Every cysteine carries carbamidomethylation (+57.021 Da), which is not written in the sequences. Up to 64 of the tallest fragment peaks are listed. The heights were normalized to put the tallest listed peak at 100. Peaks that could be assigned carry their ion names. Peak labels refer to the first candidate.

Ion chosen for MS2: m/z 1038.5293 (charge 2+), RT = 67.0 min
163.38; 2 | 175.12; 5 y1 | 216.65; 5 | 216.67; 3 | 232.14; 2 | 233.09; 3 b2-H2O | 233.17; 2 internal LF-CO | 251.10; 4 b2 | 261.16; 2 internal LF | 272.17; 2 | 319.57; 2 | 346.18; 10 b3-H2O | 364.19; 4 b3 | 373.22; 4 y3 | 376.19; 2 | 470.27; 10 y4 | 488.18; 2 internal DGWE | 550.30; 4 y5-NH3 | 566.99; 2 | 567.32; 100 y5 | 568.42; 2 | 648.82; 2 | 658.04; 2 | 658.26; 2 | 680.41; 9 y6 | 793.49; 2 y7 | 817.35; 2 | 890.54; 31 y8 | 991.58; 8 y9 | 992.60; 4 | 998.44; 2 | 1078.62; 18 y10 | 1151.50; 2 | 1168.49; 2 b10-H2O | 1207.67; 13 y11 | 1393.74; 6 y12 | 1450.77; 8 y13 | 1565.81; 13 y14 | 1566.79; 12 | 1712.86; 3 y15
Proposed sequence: YSLFDGWESTPILPPPTR, 0.99
Modified residues: none
Formula: C98H142N22O28
Monoisotopic mass: 2075.0364 Da
Mass error: +3.7 ppm
Share of listed intensity explained: 85%
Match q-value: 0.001
Organism: Craspedostauros australis
Stretches of unproven order: Y1-S2, P16-T17

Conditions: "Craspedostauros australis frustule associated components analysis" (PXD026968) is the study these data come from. Taxon: Craspedostauros australis. Conditions of this sample: material: frustule (cell wall) extract. Protein digestion was performed with trypsin. Instrument | Q Exactive HF.